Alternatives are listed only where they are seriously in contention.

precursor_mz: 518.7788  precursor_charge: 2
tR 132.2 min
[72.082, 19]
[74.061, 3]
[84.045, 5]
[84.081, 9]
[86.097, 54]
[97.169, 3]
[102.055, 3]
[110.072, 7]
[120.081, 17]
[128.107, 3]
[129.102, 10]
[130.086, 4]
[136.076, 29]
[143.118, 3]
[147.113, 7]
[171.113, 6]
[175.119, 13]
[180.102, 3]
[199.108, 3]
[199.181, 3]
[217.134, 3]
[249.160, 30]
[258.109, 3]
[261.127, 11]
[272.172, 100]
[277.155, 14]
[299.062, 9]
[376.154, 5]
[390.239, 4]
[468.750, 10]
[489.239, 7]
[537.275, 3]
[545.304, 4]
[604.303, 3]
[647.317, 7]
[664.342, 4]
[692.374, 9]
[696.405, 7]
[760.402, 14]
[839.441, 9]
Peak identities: 86.10 is Imm-L/I, 136.08 is Imm-Y, 175.12 is y1+, 249.16 is a2+, 261.13 is int LM(+15.99), 272.17 is y2+, 277.16 is b2+, 376.15 is int M(+15.99)LD, 390.24 is b3+, 489.24 is int LM(+15.99)LD, 537.28 is b4+, 647.32 is y5+, 696.41 is y6-CH4SO+, 760.40 is y6+
Ranked matches:
- YLLM(+15.99)LDPR	0.99
Elemental formula: C47H77N11O13S | Monoisotopic mass: 1035.5423 Da | Mass error: +0.7 ppm | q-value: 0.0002 | From protein: Solute carrier family 12 member 9 (Dmel\CG10413, Q9VJ75) | Residues: 547-554 | Taxon: Drosophila melanogaster | Observed mass: 1035.543 Da

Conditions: Sample organism: Drosophila melanogaster. Recorded for this sample: strain: S2R+; material: cells; genotype: control knockdown (lacZ dsRNA). Digest: trypsin. Measured on Q Exactive Plus (HCD).